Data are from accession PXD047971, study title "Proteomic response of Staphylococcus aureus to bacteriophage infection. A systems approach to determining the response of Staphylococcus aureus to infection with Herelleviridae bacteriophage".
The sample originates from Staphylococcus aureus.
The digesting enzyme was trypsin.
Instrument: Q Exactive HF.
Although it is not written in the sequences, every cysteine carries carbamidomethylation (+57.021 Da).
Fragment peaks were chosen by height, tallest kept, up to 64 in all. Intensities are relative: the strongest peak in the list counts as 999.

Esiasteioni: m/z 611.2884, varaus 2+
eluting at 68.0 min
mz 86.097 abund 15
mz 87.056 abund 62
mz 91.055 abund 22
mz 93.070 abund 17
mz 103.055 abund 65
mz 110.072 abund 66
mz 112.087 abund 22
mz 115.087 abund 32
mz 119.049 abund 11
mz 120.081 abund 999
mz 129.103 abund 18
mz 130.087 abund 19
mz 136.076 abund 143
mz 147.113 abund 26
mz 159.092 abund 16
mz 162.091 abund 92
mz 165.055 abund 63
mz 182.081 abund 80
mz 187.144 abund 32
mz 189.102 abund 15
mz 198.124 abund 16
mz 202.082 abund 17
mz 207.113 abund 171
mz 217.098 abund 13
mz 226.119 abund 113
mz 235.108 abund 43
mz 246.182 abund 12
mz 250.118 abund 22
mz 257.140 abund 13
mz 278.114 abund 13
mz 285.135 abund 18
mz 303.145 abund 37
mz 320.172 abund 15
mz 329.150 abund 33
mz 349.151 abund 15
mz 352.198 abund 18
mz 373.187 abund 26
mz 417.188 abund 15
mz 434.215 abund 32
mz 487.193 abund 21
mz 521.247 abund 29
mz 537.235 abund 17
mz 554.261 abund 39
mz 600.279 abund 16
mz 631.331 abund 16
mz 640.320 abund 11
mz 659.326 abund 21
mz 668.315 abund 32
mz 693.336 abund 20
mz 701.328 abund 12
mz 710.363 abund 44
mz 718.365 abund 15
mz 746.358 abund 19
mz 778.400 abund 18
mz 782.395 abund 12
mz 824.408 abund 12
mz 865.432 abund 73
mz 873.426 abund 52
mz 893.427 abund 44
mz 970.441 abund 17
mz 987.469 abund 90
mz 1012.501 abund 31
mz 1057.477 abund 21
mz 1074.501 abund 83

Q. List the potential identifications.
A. YFSNRMFEK
Confidence: high

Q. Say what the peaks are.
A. immonium N = 87.056 | immonium R-NH3 = 112.087 | immonium F = 120.081 | y1-H2O = 129.103 | y1-NH3 = 130.087 | immonium Y = 136.076 | y1 = 147.113 | int SN = 202.082 | int FS-CO = 207.113 | int FS-H2O = 217.098 | int FS = 235.108 | int FSN = 349.151 | y8-NH3(2+) = 521.247 | y4-NH3 = 537.235 | y4 = 554.261 | a5 = 640.320 | b5 = 668.315 | y5-NH3 = 693.336 | y5 = 710.363 | y6 = 824.408 | y7-H2O = 893.427

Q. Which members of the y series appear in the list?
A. y1, y4, y5 and y6.

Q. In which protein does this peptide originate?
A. Epidermin leader peptide processing serine protease EpiP (epiP_2, A0A6G4ITJ6), residues 380 to 388.